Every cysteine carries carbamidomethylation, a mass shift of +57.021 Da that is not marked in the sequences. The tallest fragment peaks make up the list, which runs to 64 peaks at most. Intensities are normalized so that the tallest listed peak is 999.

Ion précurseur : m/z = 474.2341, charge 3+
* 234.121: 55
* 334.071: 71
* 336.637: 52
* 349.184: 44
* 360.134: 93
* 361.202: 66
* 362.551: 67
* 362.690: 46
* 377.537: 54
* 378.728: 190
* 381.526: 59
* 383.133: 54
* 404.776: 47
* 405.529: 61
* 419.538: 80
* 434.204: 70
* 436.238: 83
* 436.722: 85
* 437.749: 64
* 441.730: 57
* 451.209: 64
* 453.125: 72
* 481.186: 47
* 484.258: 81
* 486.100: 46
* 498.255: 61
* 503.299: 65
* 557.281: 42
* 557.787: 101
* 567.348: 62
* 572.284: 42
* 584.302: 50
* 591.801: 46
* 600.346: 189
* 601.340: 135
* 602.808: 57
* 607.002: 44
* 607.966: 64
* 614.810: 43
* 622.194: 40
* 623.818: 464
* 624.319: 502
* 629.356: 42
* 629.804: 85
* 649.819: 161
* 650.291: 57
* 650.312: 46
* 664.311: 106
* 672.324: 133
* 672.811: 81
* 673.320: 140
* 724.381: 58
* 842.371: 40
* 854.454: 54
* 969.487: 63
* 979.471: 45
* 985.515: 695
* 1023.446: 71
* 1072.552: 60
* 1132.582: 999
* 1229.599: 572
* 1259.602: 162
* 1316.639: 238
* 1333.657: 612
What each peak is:
y(7)++ 378.728
y(8)++ 436.238
y(9)-H2O++ 484.258
y(5) 503.299
y(10)-H2O++ 557.787
y(6) 600.346
y(11)-H2O++ 614.810
y(11)++ 623.818
y(11)++ isotope 624.319
y(8)-NH3 854.454
y(9) 985.515
y(10) 1132.582
y(11)-NH3 1229.599
y(12)-NH3 1316.639
y(12) 1333.657
Assignment: SSNFNDRPAVASR [near certain]
Chemical formula: C58H93N21O21
Mass error: -3.5 ppm
Share of listed intensity explained: 59%
Protein: 3-oxoacyl-[acyl-carrier-protein] synthase 1 (CCNA_03835, A0A0H3CCM3)
Peptide ends: one end was not made by the enzyme

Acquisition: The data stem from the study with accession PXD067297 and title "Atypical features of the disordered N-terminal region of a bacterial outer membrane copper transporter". Species of origin: Caulobacter vibrioides NA1000. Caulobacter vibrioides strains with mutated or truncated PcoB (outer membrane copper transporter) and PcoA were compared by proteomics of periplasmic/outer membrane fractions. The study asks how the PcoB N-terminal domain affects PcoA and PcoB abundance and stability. The sample: strain: NA1000; medium: PYE. The protein sample was treated with trypsin for digestion. The mass spectrometer was timsTOF Pro.